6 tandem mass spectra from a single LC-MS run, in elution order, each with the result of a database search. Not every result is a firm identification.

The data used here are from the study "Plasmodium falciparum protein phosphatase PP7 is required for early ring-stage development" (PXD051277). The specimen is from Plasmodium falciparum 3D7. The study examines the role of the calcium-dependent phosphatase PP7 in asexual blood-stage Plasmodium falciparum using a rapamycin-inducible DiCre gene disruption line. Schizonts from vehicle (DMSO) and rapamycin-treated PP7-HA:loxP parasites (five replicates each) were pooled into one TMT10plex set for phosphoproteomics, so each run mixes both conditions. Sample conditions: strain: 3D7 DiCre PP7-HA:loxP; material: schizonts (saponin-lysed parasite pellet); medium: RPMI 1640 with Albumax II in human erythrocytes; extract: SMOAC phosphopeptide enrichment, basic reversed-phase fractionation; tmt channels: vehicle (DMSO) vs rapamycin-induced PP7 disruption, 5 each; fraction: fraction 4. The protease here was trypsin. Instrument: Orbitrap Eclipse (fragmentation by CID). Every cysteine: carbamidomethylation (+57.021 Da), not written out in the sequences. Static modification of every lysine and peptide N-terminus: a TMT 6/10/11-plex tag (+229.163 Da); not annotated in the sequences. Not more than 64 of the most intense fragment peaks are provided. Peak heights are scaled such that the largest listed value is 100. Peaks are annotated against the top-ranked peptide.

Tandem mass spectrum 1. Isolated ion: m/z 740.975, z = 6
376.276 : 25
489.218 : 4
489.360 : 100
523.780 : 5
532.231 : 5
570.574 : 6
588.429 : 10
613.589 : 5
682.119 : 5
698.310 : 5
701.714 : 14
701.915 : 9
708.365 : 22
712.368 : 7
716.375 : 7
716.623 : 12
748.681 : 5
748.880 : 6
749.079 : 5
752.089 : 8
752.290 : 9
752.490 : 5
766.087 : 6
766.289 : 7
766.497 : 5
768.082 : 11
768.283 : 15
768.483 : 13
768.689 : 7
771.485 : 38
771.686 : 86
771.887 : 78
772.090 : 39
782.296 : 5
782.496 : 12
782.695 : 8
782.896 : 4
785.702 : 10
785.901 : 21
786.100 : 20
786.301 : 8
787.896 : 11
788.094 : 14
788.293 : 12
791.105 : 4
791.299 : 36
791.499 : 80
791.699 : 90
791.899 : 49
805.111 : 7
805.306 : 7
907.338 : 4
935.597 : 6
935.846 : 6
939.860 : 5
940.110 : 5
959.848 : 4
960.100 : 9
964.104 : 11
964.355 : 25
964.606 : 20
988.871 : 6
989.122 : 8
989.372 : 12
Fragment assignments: 376.276 y1+ +K | 489.360 y2+ +I | 588.429 y3+ +V | 523.780 b5++
Possible sequences:
* DKDNDHSDEDEDDDDDDDDNHNHYNS(ph)NNVIK	very low
* DKDNDHS(ph)DEDEDDDDDDDDNHNHYNSNNVIK	very low
* DKDNDHSDEDEDDDDDDDDNHNHY(ph)NSNNVIK	very low
The site of the modification is ambiguous.
Neutral mass: 4439.806 Da

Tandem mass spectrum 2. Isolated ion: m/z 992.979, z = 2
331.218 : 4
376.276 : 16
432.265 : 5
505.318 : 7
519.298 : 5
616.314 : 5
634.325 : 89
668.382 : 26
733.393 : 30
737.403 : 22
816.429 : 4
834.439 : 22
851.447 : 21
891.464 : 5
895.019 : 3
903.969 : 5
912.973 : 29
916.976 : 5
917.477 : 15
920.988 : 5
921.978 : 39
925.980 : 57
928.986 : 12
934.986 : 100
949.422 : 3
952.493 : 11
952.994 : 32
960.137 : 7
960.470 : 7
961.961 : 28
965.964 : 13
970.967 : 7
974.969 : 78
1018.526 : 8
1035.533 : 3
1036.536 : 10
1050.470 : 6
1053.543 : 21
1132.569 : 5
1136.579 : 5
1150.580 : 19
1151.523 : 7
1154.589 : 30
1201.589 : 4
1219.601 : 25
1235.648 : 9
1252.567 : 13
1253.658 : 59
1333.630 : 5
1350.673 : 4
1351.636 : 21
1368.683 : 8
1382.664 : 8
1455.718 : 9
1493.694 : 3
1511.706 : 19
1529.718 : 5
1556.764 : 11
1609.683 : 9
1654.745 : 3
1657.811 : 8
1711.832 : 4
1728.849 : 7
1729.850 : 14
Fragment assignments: 376.276 y1+ +K | 505.318 y2+ +E | 668.382 y3+ +Y | 949.422 y5+ +NS(ph) | 1050.470 y6+ +T | 1151.523 y7+ +T | 1252.567 y8+ +T | 1351.636 y9+ +V | 1654.745 y12+ +TSD | 331.218 b1+ +T | 432.265 b2+ +T | 519.298 b3+ +S | 634.325 b4+ +D | 733.393 b5+ +V | 834.439 b6+ +T | 1036.536 b8+ +TT | 1150.580 b9+ +N | 1609.683 b12+ +S(ph)YE | 737.403 y4-H3PO4+ | 851.447 y5-H3PO4+ | 952.493 y6-H3PO4+ | 1053.543 y7-H3PO4+ | 1154.589 y8-H3PO4+ | 1253.658 y9-H3PO4+ | 1333.630 y9-H2O+ | 1368.683 y10-H3PO4+ | 1455.718 y11-H3PO4+ | 1556.764 y12-H3PO4+ | 616.314 b4-H2O+ | 816.429 b6-H2O+ | 917.477 b7-H2O+ | 1018.526 b8-H2O+ | 1132.569 b9-H2O+ | 1219.601 b10-H3PO4+ | 1382.664 b11-H3PO4+ | 1511.706 b12-H3PO4+
Possible sequences:
* TTSDVTTTNS(ph)YEK	very high
Intensity explained: 54%
Bond coverage: 12 of 12
Protein: Chromodomain-helicase-DNA-binding protein 1 homolog, putative (PF3D7_1023900, Q8IJG6)
Taxon: Plasmodium falciparum
Neutral mass: 1983.943 Da

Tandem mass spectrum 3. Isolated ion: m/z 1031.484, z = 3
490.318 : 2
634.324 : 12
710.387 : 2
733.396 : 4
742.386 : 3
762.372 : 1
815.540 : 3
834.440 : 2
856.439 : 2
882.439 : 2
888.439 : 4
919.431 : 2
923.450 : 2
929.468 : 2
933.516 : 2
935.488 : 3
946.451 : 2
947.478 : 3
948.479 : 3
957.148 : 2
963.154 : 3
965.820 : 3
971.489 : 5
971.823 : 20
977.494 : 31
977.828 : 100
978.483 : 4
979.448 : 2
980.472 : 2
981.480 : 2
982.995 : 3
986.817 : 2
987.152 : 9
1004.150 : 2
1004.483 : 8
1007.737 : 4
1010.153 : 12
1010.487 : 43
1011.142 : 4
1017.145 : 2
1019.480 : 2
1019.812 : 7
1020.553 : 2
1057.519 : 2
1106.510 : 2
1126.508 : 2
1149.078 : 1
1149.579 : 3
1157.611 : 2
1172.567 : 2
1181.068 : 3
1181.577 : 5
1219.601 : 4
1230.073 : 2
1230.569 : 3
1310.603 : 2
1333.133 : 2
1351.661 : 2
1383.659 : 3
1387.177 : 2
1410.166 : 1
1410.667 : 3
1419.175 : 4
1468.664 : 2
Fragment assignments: 490.318 y2+ +NK | 882.439 y5+ +NM(ox)M | 1126.508 y7+ +DE | 742.386 y8++ +K | 888.439 y10++ +YE | 1230.073 y16++ | 634.324 b4+ | 733.396 b5+ +V | 834.440 b6+ +T | 935.488 b7+ +T | 947.478 y6-CH4SO+ | 710.387 y8-CH4SO++ | 856.439 y10-CH4SO++ | 1181.068 y16-H3PO4++ | 1219.601 b10-H3PO4+ | 1010.153 precursor-CH4SO+++ | 948.479 y6-CH4SO+ isotope | 1181.577 y16-H3PO4++ isotope | 1230.569 y16++ isotope
Possible sequences:
* TTSDVTTTNS(ph)YEKDENM(ox)MNK	very low
* TTSDVTTT(ph)NSYEKDENMM(ox)NK	very low
* TTSDVTTT(ph)NSYEKDENM(ox)MNK	very low
The site of the modification is ambiguous.
Protein: Chromodomain-helicase-DNA-binding protein 1 homolog, putative (PF3D7_1023900, Q8IJG6)
Taxon: Plasmodium falciparum
Neutral mass: 3091.430 Da

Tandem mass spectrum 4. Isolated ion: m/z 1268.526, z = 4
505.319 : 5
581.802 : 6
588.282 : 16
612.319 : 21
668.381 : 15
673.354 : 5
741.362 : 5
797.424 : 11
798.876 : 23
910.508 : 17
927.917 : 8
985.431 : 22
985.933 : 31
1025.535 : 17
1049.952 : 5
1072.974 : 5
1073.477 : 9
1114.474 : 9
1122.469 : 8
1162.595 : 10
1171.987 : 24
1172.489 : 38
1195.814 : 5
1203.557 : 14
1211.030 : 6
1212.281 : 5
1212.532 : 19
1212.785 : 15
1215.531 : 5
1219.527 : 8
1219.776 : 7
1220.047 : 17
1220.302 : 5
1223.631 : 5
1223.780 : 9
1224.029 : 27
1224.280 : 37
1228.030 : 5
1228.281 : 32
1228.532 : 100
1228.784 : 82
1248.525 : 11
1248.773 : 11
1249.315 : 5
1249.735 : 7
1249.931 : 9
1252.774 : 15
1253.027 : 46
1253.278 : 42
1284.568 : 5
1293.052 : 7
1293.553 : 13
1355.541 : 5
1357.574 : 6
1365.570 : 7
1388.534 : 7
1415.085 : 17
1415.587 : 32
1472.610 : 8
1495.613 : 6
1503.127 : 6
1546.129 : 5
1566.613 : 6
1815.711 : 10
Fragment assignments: 505.319 y2+ +EK | 668.381 y3+ +Y | 797.424 y4+ +E | 910.508 y5+ +L | 1025.535 y6+ +D | 1162.595 y7+ +H | 581.802 y7++ | 588.282 b3+ +END | 1223.631 b6+ +KYD | 612.319 b6++ | 741.362 b8++ +EE | 798.876 b9++ +D | 927.917 b11++ +EE | 985.431 b12++ +D | 1049.952 b13++ +E | 1114.474 b14++ +E | 1171.987 b15++ +D | 1228.532 b16++ +I | 1293.052 b17++ +E | 1357.574 b18++ +E | 1415.085 b19++ +D | 1072.974 y15-H3PO4++ | 1219.527 b16-H2O++ | 985.933 b12++ isotope | 1073.477 y15-H3PO4++ isotope | 1172.489 b15++ isotope | 1293.553 b17++ isotope | 1415.587 b19++ isotope
Possible sequences:
* ENDKYDEEDEEDEEDIEEDNM(ox)NYM(ox)DS(ph)IHDLEYEK	moderate
* ENDKYDEEDEEDEEDIEEDNM(ox)NY(ph)M(ox)DSIHDLEYEK	very low
The site of the modification is ambiguous.
Protein: Plasmodium RESA N-terminal domain-containing protein (PF3D7_0402100, Q8I205)
Taxon: Plasmodium falciparum
Neutral mass: 5070.075 Da

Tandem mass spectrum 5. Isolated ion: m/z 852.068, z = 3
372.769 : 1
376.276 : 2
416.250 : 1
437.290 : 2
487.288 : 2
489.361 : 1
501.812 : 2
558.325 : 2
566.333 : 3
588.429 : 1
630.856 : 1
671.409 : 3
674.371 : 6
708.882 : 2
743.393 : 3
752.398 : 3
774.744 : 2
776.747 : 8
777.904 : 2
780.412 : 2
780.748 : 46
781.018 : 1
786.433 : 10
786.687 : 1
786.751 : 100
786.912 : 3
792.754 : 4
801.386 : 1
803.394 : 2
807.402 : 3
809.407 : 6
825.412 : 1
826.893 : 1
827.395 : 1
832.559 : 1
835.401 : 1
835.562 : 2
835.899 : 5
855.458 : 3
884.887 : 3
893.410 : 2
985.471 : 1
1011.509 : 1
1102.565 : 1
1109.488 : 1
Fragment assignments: 376.276 y1+ +K | 489.361 y2+ +I | 588.429 y3+ +V | 372.769 y4++ +R | 437.290 y5++ +E | 501.812 y6++ +E | 566.333 y7++ +E | 630.856 y8++ +E | 674.371 y9++ +S | 801.386 y11++ +SS(ph) | 884.887 y12++ +S(ph) | 416.250 b1+ +W | 487.288 b2+ +A | 558.325 b3+ +A | 671.409 b4+ +I | 786.433 b5+ +D | 708.882 y10-H3PO4++ | 752.398 y11-H3PO4++ | 835.899 y12-H3PO4++ | 893.410 y13-H3PO4++ | 985.471 y15-H3PO4++ | 855.458 b6-H3PO4+ | 1109.488 b8-H3PO4+
Possible sequences:
* WAAIDS(ph)SS(ph)SEEEERVIK	high
* WAAIDS(ph)S(ph)SSEEEERVIK	very low
The site of the modification is ambiguous.
Intensity explained: 23%
Bond coverage: 15 of 16
Protein: Eukaryotic translation initiation factor 3 subunit C (PF3D7_1206200, Q8I5Y3)
Taxon: Plasmodium falciparum
Neutral mass: 2553.182 Da

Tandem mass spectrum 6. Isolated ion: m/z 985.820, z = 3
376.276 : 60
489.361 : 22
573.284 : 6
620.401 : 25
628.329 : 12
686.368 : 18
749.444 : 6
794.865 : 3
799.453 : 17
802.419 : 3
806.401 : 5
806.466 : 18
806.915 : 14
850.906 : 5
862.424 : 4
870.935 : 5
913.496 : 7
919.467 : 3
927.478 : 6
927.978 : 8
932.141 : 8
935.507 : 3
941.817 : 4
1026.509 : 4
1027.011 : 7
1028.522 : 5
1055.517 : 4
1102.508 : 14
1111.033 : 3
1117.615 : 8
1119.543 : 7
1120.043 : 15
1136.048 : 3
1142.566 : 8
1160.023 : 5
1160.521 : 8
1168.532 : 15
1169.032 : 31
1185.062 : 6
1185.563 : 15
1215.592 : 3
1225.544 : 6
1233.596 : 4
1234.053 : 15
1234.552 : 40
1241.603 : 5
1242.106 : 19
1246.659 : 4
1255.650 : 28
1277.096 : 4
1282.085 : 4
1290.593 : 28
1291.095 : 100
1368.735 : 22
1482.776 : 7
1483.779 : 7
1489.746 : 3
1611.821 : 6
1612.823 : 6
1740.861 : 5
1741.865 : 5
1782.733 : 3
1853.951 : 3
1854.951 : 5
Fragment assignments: 376.276 y1+ +K | 489.361 y2+ +I | 620.401 y3+ +M | 749.444 y4+ +E | 806.466 y5+ +G | 935.507 y6+ +E | 1102.508 y7+ +S(ph) | 1215.592 y8+ +L | 850.906 y12++ | 573.284 b3+ +NND | 686.368 b4+ +I | 799.453 b5+ +L | 913.496 b6+ +N | 1028.522 b7+ +D | 1142.566 b8+ +N | 1255.650 b9+ +I | 1368.735 b10+ +L | 1482.776 b11+ +N | 1611.821 b12+ +E | 1740.861 b13+ +E | 1853.951 b14+ +L | 1117.615 y8-H3PO4+ | 1246.659 y9-H3PO4+ | 1489.746 y11-H3PO4+ | 1483.779 b11+ isotope | 1612.823 b12+ isotope | 1741.865 b13+ isotope | 1854.951 b14+ isotope
Possible sequences:
* NNDILNDNILNEELS(ph)EGEMIK	very high
Intensity explained: 43%
Bond coverage: 18 of 20
Protein: U4/U6.U5 small nuclear ribonucleoprotein, putative (PF3D7_0818000, C0H4V5)
Taxon: Plasmodium falciparum
Neutral mass: 2954.438 Da